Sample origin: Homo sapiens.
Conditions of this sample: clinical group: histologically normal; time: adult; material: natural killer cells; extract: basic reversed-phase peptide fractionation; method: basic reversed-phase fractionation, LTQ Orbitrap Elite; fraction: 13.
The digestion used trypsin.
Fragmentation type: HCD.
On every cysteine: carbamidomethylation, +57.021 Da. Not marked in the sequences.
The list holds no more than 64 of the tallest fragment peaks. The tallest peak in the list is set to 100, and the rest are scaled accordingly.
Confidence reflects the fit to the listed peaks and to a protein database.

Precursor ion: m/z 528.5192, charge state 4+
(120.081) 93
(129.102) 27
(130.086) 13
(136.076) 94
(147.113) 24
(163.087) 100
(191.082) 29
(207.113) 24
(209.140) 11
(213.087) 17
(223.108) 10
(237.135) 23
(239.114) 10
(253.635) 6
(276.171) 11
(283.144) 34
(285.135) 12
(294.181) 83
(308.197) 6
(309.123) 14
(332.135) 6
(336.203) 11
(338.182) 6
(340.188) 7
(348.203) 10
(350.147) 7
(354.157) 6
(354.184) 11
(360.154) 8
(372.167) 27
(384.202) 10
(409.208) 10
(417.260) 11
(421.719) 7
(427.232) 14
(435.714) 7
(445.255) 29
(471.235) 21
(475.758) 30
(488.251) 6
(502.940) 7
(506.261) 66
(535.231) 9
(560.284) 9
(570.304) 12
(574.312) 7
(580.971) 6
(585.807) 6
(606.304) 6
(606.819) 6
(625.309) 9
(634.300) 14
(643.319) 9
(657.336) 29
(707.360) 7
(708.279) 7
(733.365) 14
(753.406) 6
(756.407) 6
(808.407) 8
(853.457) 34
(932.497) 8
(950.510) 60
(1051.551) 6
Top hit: [Carbamyl]-FYSFHVVHTPPLHPDFK 99%
Mods: carbamylation on the N-terminus
Calculated mass: 2110.0425 Da
Precursor error: +2.5 ppm
Matched intensity: 82%
Cleavages seen: 10 of 16
Species: Homo sapiens
Precursor neutral mass: 2110.048 Da
Order not shown by the fragments: Y2-H8
Ion assignments: y1 at 147.113, y2 at 294.181, y3 at 409.208, y4 at 506.261, y4++ at 253.635, y5 at 643.319, y6 at 756.407, y7 at 853.457, y7++ at 427.232, y8 at 950.510, y8++ at 475.758, y9 at 1051.551, b1 at 191.082, y1-H2O at 129.102, y1-NH3 at 130.086, y2-H2O at 276.171, y4-H2O at 488.251, y5-H2O at 625.309, y8-H2O at 932.497, y10-H2O++ at 585.807, y13-H2O++ at 753.406, a1 at 163.087, int(HV-CO) at 209.140, int(PD) at 213.087, int(HV) at 237.135, int(HT) at 239.114, int(FH) at 285.135, int(PPL) at 308.197, int(HVV) at 336.203, int(VHT) at 338.182, int(PLH) at 348.203, int(HPD) at 350.147, int(SFH-H2O) at 354.157, int(PDF) at 360.154, int(SFH) at 372.167, int(FHV) at 384.202, int(PPLH) at 445.255, int(SFHV) at 471.235, int(YSFH) at 535.231, int(PLHPD) at 560.284, int(PPLHPD) at 657.336, imm F at 120.081, imm Y at 136.076